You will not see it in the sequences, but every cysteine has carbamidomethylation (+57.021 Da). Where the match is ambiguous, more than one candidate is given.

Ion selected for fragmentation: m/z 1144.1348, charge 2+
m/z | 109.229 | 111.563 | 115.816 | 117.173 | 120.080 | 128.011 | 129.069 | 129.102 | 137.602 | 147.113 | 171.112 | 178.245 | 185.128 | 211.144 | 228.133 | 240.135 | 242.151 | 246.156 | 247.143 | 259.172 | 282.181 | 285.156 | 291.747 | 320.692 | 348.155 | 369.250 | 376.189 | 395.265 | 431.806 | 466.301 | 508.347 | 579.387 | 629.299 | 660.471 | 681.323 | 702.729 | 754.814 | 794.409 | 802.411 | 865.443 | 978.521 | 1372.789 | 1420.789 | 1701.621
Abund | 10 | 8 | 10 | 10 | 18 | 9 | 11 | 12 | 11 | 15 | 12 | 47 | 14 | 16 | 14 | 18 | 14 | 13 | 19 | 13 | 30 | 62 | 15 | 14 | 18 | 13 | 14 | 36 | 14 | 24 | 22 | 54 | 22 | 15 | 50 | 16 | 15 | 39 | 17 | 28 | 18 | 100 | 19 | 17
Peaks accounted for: imm(F) 120.080, a2 129.102, y1 147.113, int(AIG) 242.151, int(AIP) 282.181, b3 285.156, int(FEA) 348.155, int(AIIA) 369.250, int(VFE) 376.189, int(AIPI) 395.265, int(PIAII) 508.347, int(PIAIIA) 579.387, y7 681.323, y8 794.409, b8 802.411, y9 865.443, y10 978.521, y14 1372.789
Interpretation: VGQVFEAAIPIAIIAIGMSSATK - high
PTMs: none
Precursor error: -4.7 ppm
Observed mass: 2286.255 Da
Order not shown by the fragments: V1-Q3, V4-A8, P10-I13, G17-T22

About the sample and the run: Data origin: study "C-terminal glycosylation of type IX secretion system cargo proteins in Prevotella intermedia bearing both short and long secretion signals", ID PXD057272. The sample under study is from Prevotella intermedia ATCC 25611 = DSM 20706. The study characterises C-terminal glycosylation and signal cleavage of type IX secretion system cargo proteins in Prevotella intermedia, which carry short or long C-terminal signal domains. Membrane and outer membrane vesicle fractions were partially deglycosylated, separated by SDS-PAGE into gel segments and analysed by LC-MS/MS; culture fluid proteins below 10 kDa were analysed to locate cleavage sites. The sample: strain: ATCC 25611; medium: brain-heart infusion and tryptic soy broth with hemin, vitamin K and cysteine; time: 24 h growth. Digestion was done with trypsin. Source instrument: Orbitrap Fusion Lumos.